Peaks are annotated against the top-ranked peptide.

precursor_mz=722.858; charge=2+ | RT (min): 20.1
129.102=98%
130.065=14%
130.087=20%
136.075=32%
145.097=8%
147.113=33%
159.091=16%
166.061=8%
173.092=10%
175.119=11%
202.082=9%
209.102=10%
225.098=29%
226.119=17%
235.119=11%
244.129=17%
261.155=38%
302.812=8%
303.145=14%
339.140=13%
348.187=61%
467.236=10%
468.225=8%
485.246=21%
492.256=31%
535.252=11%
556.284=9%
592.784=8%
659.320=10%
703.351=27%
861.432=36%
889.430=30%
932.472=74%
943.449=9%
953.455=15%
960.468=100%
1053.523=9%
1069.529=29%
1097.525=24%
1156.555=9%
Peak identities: 147.113 -> y1 +K; 261.155 -> y2 +N; 348.187 -> y3 +S; 485.246 -> y4 +H; 556.284 -> y5 +A; 953.455 -> y8 +PNW; 173.092 -> b2 +AT; 492.256 -> b4 +YR; 703.351 -> b6 +PN; 889.430 -> b7 +W; 960.468 -> b8 +A; 1097.525 -> b9 +H; 592.784 -> b10++ +S; 129.102 -> y1-H2O; 130.087 -> y1-NH3; 244.129 -> y2-NH3; 467.236 -> y4-H2O; 943.449 -> b8-NH3; 145.097 -> a2; 861.432 -> a7; 932.472 -> a8; 1069.529 -> a9; 202.082 -> int(SN); 209.102 -> int(AH); 225.098 -> int(HS); 339.140 -> int(HSN); 136.075 -> immonium Y; 159.091 -> immonium W
Sequence: ATYRPNWAHSNK (prob. 0.99)
Mods: none
Chemical formula: C64H93N21O18
Calculated monoisotopic mass: 1443.7007 Da
Bonds covered: 8 of 11
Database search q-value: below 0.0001
From protein: Ubiquinol oxidase subunit 2 (cyoA, B4EU46)
Location: 76-87
Organism: Proteus mirabilis
Order taken from the database: A1-T2, Y3-R4, P5-N6

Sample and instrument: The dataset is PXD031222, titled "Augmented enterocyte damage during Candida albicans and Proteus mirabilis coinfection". Species listed for the study: Candida albicans and Proteus mirabilis HI4320. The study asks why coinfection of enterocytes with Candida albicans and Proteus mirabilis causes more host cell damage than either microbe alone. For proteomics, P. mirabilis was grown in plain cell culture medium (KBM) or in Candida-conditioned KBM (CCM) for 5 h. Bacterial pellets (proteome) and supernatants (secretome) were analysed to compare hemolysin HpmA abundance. Protease: trypsin. Acquired on Q Exactive HF.